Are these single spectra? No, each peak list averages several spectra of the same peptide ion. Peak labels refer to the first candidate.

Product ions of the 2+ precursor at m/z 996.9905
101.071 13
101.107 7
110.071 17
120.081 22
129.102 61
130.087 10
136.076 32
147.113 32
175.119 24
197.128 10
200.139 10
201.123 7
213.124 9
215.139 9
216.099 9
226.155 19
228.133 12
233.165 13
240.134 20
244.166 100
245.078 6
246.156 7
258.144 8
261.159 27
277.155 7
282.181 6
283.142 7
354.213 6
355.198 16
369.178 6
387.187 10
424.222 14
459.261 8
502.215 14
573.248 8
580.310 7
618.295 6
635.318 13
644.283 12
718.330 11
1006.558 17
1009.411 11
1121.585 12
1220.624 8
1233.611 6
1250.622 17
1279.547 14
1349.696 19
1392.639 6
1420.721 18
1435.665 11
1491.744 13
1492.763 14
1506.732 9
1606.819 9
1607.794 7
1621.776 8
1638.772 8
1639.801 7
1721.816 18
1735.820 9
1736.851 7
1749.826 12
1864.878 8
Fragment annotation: 147.113 y(1) +K | 244.166 y(2) +P | 459.261 y(4) +SQ | 1006.558 y(9) | 1121.585 y(10) +D | 1250.622 y(11) +E | 1349.696 y(12) +V | 1420.721 y(13) +A | 1491.744 y(14) +A | 1606.819 y(15) +D | 1735.820 y(16) +E | 1864.878 y(17) +E | 258.144 b(2) +KE | 387.187 b(3) +E | 502.215 b(4) +D | 573.248 b(5) +A | 644.283 b(6) +A | 1435.665 b(13) | 718.330 b(13)^2 | 1621.776 b(15) +VS | 1749.826 b(16) +Q | 129.102 y(1)-H2O | 130.087 y(1)-NH3 | 226.155 y(2)-H2O | 354.213 y(3)-H2O | 355.198 y(3)-NH3 | 1233.611 y(11)-NH3 | 240.134 b(2)-H2O | 369.178 b(3)-H2O | 101.107 a(1) | 1721.816 a(16) | 216.099 int(SQ) | 245.078 int(ED) | 101.071 Q immonium | 1492.763 y(14) M+1 | 1736.851 y(16) M+1
Leading candidate: KEEDAAVEDLLAEVSQPK with a sodium ion in place of a proton (+21.982 Da); the site is not settled
Confidence: 99%
Organism: Escherichia coli

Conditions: Sample species: Escherichia coli. Dissociation method: HCD.